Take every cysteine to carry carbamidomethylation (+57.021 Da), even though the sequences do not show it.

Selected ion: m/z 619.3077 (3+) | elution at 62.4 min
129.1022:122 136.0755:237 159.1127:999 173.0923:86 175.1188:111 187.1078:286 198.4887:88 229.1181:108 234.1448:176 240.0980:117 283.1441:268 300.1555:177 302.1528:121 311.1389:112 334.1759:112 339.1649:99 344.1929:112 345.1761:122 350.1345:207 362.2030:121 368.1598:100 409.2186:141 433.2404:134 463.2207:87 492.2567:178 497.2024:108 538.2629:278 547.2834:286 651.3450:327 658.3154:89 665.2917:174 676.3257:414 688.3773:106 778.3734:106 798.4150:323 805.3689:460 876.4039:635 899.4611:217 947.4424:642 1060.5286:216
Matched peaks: a2 159.1127, y9 947.4424, y8 876.4039, y7 805.3689, y6 676.3257, b2 187.1078, y5 547.2834, internal-FY-CO 283.1441, Y immonium 136.0755, y10 1060.5286, internal-YGE 350.1345, internal-GEL 300.1555, y2 234.1448, b6-H2O 665.2917, y4 433.2404, y1-H2O 129.1022, y3-NH3 345.1761, y3 362.2030, y3-H2O 344.1929, internal-FY 311.1389, b3 334.1759, internal-FYGE 497.2024, b7-H2O 778.3734, internal-FYG 368.1598, y6-H2O 658.3154, internal-YGEL 463.2207, y3-NH3++ 173.0923
Shortlist:
  SVFYGELLAAEENAQSK [99%]
Calculated monoisotopic mass: 1854.9000 Da
Error: +0.7 ppm
Share of listed intensity explained: 75%
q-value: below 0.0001
Source protein: Staphylococcal nuclease domain-containing protein (A0A5K4F452)
Order not fixed by the main ion series: S1-V2, Y4-L7, S16-K17

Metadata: The specimen is from Schistosoma mansoni. The sample: material: esophageal fragment; time: adult, 45 days after mouse infection. The protease here was trypsin.